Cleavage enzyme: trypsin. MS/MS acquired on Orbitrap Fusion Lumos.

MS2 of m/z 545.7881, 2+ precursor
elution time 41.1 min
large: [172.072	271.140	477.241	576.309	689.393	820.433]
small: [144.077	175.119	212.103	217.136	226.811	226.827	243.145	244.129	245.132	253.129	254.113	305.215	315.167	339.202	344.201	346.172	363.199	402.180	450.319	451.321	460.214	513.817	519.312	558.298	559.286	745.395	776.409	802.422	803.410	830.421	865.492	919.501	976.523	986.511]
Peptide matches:
1. NGVMIVNTSR 0.99
Molecular formula: C44H79N15O15S
Theoretical neutral mass: 1089.5601 Da
Precursor mass error: +1.4 ppm
Bonds covered: 8 of 9
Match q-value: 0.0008
Order not fixed by the main ion series: T8-S9
Ion assignments: [(144.077, "a(2)"), (172.072, "b(2)"), (175.119, "y(1)"), (217.136, "int MI-CO"), (243.145, "a(3)"), (245.132, "int MI"), (253.129, "b(3)-H2O"), (254.113, "b(3)-NH3"), (271.140, "b(3)"), (315.167, "int VNT"), (344.201, "int VMI"), (346.172, "y(3)-NH3"), (363.199, "y(3)"), (402.180, "b(4)"), (460.214, "y(4)-NH3"), (477.241, "y(4)"), (558.298, "y(5)-H2O"), (559.286, "y(5)-NH3"), (576.309, "y(5)"), (689.393, "y(6)"), (802.422, "y(7)-H2O"), (803.410, "y(7)-NH3"), (820.433, "y(7)"), (919.501, "y(8)"), (976.523, "y(9)")]